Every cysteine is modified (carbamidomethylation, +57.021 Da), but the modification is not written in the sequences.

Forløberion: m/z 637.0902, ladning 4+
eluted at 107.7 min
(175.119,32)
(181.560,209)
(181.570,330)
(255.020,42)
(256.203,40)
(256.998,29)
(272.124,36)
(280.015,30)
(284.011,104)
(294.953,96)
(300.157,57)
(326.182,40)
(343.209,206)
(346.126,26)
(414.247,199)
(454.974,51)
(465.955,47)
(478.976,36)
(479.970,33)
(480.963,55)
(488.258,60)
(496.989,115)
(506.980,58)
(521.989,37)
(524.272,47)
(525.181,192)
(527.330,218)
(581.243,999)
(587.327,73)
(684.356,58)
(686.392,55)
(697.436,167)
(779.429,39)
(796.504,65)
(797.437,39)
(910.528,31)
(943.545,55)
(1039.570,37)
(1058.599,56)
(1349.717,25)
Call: GVDLEK[Acetyl]LLEMSTEDFVK[Acetyl]LAPAR
ID confidence: strong
Formula: C113H185N27O37S; Theoretical neutral mass: 2544.3145 Da; Mass error: +6.7 ppm; Explained intensity: 30%; Cleavages seen: 12 of 21; Organism: Saccharomyces cerevisiae
Fragment ions:
175.119  y1
272.124  b3
326.182  y3-NH3
343.209  y3
346.126  internal-TED
414.247  y4
527.330  y5
684.356  b6
697.436  y6
779.429  b7-H2O
796.504  y7
797.437  b7
910.528  b8
1039.570  b9
1058.599  y9

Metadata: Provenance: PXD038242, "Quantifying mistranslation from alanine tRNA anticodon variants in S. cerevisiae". Source organism: Saccharomyces cerevisiae. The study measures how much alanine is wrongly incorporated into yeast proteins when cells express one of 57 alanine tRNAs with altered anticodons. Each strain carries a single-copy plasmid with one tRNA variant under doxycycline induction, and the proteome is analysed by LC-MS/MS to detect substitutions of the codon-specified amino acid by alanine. Sample conditions: material: cells; medium: medium lacking leucine and uracil. The proteins underwent trypsin digestion. MS instrument: Orbitrap Eclipse | fragmentation: HCD.